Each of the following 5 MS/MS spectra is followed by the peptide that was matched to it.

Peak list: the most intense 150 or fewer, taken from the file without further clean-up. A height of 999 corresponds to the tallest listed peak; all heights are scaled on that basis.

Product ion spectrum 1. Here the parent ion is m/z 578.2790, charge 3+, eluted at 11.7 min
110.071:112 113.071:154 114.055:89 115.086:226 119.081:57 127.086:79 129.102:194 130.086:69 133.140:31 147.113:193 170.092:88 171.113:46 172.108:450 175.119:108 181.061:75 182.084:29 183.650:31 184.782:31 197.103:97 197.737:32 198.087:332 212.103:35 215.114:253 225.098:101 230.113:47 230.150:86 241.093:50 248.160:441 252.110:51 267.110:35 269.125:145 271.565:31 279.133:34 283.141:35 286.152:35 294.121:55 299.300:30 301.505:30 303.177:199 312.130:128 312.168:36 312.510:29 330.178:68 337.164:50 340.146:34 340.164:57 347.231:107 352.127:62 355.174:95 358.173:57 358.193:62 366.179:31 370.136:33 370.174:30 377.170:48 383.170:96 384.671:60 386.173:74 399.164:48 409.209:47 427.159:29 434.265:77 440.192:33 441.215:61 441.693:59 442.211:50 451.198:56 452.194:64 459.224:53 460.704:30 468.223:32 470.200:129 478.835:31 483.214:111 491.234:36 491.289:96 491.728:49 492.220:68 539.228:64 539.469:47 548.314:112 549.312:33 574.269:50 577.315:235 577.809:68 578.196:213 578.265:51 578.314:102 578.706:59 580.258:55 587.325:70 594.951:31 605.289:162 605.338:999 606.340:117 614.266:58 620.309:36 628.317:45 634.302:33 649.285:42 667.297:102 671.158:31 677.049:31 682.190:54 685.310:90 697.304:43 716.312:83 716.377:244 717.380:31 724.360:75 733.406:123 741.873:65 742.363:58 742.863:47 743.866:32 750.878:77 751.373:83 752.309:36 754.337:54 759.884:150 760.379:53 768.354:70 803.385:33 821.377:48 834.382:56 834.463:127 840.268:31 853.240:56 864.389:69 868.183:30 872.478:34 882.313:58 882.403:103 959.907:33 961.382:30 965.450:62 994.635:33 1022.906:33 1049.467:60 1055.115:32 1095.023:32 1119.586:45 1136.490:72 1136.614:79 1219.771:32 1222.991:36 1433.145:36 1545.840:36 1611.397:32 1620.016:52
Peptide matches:
#1 GR(cit)ASSHSSQTQGGGSVTK (prob. 95%)
Error: +0.9 ppm; Intensity explained: 38%; Neutral mass: 1731.815 Da; Order not fixed by the main ion series: G1-R2, S4-S8, Q9-Q11
Peak labels:
- 147.113: y1
- 248.160: y2
- 347.231: y3
- 434.265: y4
- 491.289: y5
- 548.314: y6
- 605.338: y7
- 215.114: b2
- 286.152: b3
- 386.173: b8++
- 129.102: y1-H2O
- 130.086: y1-NH3
- 230.150: y2-H2O
- 587.325: y7-H2O
- 358.193: y8-H2O++
- 409.209: y9-NH3++
- 628.317: y13-H2O++
- 197.103: b2-H2O
- 198.087: b2-NH3
- 269.125: b3-NH3
- 355.174: b4-H2O
- 442.211: b5-H2O
- 580.258: b6-NH3
- 377.170: b8-H2O++
- 441.693: b9-NH3++
- 491.728: b10-H2O++
- 492.220: b10-NH3++
- 294.121: int SSH-H2O
- 312.130: int SSH
- 340.164: int QTQ-H2O
- 358.173: int QTQ
- 383.170: int ASSH
- 399.164: int SSHS
- 440.192: int HSSQ
- 110.071: immonium H
- 549.312: y6 isotope
- 606.340: y7 isotope

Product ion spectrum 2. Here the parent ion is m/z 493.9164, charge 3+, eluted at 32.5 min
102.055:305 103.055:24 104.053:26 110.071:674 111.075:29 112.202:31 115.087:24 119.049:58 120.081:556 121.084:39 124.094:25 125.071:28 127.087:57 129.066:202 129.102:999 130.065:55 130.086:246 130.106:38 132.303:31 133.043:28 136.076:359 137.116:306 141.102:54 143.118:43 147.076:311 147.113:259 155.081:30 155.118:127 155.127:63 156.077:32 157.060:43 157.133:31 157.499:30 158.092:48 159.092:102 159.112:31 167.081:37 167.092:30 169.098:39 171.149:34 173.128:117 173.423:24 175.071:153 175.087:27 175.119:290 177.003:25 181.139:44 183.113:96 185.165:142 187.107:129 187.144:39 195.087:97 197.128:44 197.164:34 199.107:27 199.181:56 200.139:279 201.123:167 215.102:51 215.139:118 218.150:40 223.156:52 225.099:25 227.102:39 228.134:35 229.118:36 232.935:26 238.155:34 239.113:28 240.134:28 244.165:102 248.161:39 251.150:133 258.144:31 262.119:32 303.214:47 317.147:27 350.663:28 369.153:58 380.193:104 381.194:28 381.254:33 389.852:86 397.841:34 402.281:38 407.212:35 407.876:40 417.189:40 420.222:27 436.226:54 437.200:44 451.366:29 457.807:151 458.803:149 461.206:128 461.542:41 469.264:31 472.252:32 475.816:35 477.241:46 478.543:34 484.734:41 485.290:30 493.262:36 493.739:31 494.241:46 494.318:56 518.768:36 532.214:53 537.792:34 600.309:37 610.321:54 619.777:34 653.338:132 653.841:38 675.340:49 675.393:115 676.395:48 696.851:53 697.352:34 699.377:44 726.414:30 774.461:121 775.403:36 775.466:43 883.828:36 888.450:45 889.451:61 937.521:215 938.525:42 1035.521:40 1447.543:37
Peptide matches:
#1 SSSSGHYVSWVKR (prob. 99%)
Error: +0.5 ppm; Intensity explained: 28%; Neutral mass: 1478.727 Da; Order not fixed by the main ion series: S3-G5, S9-W10
Peak labels:
- 175.119: y1
- 303.214: y2
- 402.281: y3
- 675.393: y5
- 774.461: y6
- 937.521: y7
- 469.264: y7++
- 537.792: y8++
- 653.338: y11++
- 696.851: y12++
- 175.071: b2
- 158.092: y1-NH3
- 157.060: b2-H2O
- 147.076: a2
- 369.153: int SSGH
- 472.252: int VSWV
- 110.071: immonium H
- 136.076: immonium Y
- 159.092: immonium W
- 111.075: immonium H isotope
- 653.841: y11++ isotope
- 676.395: y5 isotope
- 697.352: y12++ isotope
- 775.466: y6 isotope
- 938.525: y7 isotope

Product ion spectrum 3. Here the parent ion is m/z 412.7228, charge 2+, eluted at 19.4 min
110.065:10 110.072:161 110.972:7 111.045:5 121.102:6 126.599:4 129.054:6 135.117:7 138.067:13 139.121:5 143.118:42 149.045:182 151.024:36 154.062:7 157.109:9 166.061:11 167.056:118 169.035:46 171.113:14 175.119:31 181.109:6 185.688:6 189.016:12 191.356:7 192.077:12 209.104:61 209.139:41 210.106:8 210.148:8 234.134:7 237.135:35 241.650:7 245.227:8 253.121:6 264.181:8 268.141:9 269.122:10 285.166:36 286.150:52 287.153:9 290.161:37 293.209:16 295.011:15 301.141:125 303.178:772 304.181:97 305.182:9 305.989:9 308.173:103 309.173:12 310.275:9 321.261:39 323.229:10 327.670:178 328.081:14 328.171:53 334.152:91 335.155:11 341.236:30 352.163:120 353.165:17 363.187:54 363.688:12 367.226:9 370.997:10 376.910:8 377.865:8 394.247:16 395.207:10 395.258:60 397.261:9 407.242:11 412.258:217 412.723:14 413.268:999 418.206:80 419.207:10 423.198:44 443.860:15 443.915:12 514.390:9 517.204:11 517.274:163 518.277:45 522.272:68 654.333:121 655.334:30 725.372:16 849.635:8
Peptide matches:
#1 VAHVDQR (prob. 99%)
Error: +1.2 ppm; Intensity explained: 52%; Neutral mass: 823.431 Da; Order not fixed by the main ion series: none
Peak labels:
- 175.119: y1
- 303.178: y2
- 418.206: y3
- 517.274: y4
- 654.333: y5
- 327.670: y5++
- 725.372: y6
- 363.187: y6++
- 171.113: b2
- 308.173: b3
- 407.242: b4
- 522.272: b5
- 157.109: y1-H2O
- 285.166: y2-H2O
- 286.150: y2-NH3
- 290.161: b3-H2O
- 143.118: a2
- 412.723: parent++
- 181.109: int AH-CO
- 209.104: int AH
- 209.139: int HV-CO
- 237.135: int HV
- 352.163: int HVD
- 423.198: int AHVD
- 110.072: immonium H
- 210.106: int AH isotope
- 287.153: y2-NH3 isotope
- 304.181: y2 isotope
- 305.182: y2 2nd isotope
- 309.173: b3 isotope
- 328.171: y5++ isotope
- 353.165: int HVD isotope
- 363.688: y6++ isotope
- 419.207: y3 isotope
- 518.277: y4 isotope
- 655.334: y5 isotope

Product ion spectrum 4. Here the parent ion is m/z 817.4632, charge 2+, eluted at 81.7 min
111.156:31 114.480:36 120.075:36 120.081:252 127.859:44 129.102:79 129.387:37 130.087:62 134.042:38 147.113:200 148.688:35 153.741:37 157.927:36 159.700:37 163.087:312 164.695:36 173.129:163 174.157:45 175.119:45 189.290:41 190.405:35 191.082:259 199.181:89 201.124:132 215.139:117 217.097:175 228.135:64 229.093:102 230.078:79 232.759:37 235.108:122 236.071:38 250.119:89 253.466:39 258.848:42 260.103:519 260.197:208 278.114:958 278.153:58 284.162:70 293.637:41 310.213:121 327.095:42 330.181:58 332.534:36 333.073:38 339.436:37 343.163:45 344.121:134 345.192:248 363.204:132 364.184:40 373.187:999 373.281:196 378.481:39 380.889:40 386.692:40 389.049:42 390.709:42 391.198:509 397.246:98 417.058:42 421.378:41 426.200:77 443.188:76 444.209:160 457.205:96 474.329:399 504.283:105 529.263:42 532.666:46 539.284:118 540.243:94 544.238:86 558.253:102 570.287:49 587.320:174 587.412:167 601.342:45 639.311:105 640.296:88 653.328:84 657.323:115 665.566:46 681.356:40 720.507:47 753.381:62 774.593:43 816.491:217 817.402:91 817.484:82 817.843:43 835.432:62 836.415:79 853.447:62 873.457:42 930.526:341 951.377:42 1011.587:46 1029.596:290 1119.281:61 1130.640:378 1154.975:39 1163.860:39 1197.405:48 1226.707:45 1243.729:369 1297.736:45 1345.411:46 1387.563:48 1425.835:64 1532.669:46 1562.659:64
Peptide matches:
#1 (carb)-FSILTVNNDITLLK (prob. 99%)
Error: +1.9 ppm; Intensity explained: 63%; Neutral mass: 1632.912 Da; Order not fixed by the main ion series: N7-D9
Peak labels:
- 147.113: y1
- 260.197: y2
- 373.281: y3
- 474.329: y4
- 587.412: y5
- 930.526: y8
- 1029.596: y9
- 1130.640: y10
- 1243.729: y11
- 191.082: b1
- 278.114: b2
- 391.198: b3
- 504.283: b4
- 129.102: y1-H2O
- 130.087: y1-NH3
- 1011.587: y9-H2O
- 1226.707: y11-NH3
- 1425.835: y13-H2O
- 260.103: b2-H2O
- 373.187: b3-H2O
- 587.320: b5-H2O
- 163.087: a1
- 250.119: a2
- 363.204: a3
- 173.129: int SI-CO
- 201.124: int SI
- 215.139: int LT
- 229.093: int NN
- 230.078: int ND
- 343.163: int NDI
- 344.121: int NND
- 443.188: int VNND
- 444.209: int NDIT
- 457.205: int NNDI
- 120.081: immonium F

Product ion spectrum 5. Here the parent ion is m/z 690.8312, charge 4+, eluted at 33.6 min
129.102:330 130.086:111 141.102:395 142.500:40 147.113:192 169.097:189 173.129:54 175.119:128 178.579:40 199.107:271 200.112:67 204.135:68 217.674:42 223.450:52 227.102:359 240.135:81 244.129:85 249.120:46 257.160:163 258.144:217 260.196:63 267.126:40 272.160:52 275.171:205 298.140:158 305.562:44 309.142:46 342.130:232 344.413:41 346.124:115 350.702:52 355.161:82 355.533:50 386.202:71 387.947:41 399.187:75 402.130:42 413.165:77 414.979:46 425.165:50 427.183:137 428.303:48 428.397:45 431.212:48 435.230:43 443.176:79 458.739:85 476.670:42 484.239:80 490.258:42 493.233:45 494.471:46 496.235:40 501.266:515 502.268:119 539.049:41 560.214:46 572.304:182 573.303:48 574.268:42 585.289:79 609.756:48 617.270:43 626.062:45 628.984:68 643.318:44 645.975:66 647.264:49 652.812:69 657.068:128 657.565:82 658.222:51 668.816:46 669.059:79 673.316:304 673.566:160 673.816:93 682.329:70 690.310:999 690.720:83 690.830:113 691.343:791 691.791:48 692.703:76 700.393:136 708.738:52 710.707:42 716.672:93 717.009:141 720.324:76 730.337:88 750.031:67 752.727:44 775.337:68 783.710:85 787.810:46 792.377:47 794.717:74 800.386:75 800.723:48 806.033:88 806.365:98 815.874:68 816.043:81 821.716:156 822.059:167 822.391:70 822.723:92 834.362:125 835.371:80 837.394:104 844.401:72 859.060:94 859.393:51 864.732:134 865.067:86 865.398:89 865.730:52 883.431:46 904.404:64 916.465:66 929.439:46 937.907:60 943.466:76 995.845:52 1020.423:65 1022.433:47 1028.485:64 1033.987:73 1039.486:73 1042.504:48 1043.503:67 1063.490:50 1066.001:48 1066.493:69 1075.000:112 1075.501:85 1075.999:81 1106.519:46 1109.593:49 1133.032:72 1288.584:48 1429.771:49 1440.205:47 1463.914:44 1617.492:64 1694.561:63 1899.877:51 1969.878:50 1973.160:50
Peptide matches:
#1 APEDTVAEM(ox)KDRDLEQTDKAPEQK (prob. 90%)
Error: +1.3 ppm; Intensity explained: 34%; Neutral mass: 2759.296 Da; Order not fixed by the main ion series: A1-P2, T5-V6, A7-Q16, T17-D18, P21-E22
Peak labels:
- 147.113: y1
- 275.171: y2
- 501.266: y4
- 572.304: y5
- 700.393: y6
- 350.702: y6++
- 916.465: y8
- 458.739: y8++
- 716.672: y18+++
- 821.716: y21+++
- 864.732: y22+++
- 169.097: b2
- 298.140: b3
- 413.165: b4
- 730.337: b19+++
- 129.102: y1-H2O
- 130.086: y1-NH3
- 257.160: y2-H2O
- 258.144: y2-NH3
- 386.202: y3-H2O
- 484.239: y4-NH3
- 1066.001: y18-NH3++
- 1022.433: b18-NH3++
- 141.102: a2
- 690.830: parent++++
- 272.160: int TVA
- 342.130: int PED
- 346.124: int EDT
- 355.161: int PEQ
- 443.176: int PEDT
- 502.268: y4 isotope
- 573.303: y5 isotope
- 717.009: y18+++ isotope
- 865.067: y22+++ isotope
- 865.398: y22+++ 2nd isotope
- 865.730: y22+++ 3rd isotope
- 1066.493: y18-NH3++ isotope

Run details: The specimen is from Homo sapiens. Peptides were produced with trypsin as the protease. The technique used to fragment the peptides was HCD.